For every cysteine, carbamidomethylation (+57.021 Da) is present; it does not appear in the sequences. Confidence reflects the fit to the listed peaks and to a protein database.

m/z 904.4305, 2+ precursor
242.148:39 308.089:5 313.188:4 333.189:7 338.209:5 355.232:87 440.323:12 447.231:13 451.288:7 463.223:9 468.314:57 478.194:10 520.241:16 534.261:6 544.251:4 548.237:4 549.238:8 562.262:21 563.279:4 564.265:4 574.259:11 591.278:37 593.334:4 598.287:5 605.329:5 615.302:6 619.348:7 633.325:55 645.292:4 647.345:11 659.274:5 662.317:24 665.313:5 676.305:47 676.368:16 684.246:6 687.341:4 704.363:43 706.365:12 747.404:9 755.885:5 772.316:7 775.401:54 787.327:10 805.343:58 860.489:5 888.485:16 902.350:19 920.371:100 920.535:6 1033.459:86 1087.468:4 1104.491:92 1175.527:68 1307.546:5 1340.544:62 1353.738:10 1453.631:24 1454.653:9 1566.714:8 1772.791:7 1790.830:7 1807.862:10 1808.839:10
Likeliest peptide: MQIIM[Oxidation]AALDENDNWK 0.80 / M[Oxidation]QIIMAALDENDNWK 0.10
The site of the modification is ambiguous.
Identified fragments (best match):
mz,ion
242.148,internal-QI
333.189,y2
355.232,internal-QII
447.231,y3
544.251,y4-H2O
562.262,y4
615.302,b5-H2O
659.274,y5-NH3
676.305,y5
787.327,y6-H2O
805.343,y6
888.485,b8
902.350,y7-H2O
920.371,y7
1033.459,y8
1087.468,y9-NH3
1104.491,y9
1175.527,y10

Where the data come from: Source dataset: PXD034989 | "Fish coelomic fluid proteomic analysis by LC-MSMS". Digestion enzyme: trypsin. The peptides were measured on timsTOF Pro.